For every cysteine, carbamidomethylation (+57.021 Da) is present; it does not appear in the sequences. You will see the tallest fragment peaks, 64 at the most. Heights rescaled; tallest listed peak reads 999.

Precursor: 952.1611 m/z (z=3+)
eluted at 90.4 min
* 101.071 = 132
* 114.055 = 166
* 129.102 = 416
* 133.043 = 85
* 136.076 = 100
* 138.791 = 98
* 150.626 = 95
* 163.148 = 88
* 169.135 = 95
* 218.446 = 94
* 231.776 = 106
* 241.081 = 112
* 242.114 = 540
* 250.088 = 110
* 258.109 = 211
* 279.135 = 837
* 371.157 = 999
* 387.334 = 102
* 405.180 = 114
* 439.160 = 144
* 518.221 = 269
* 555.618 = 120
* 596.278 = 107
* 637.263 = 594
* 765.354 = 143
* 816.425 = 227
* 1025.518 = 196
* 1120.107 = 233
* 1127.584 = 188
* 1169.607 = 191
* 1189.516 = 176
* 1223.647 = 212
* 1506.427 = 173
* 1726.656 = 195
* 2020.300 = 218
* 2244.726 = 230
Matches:
1. [+42.0106]-AQEFVNCKIQSGKVVVFIKPTCPY - very likely, 90%
Modified residues: acetylation on the N-terminus; Theoretical neutral mass: 2853.4557 Da; Precursor mass error: +2.0 ppm; Explained intensity: 61%; Neutral mass: 2853.461 Da
Fragment matches: 279.135 is y2; 439.160 is y3; 637.263 is y5; 765.354 is y6; 1025.518 is y8; 1223.647 is y10; 114.055 is b1; 242.114 is b2; 371.157 is b3; 518.221 is b4; 816.425 is b14^2+; 258.109 is int. QE; 405.180 is int. QEF; 101.071 is immonium Q; 133.043 is immonium C(cam); 136.076 is immonium Y

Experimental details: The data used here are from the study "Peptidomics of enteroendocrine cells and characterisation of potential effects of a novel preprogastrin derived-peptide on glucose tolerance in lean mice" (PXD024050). The sample was obtained from Mus musculus. The workflow contained no protease digestion step. The mass spectrometer was Q Exactive.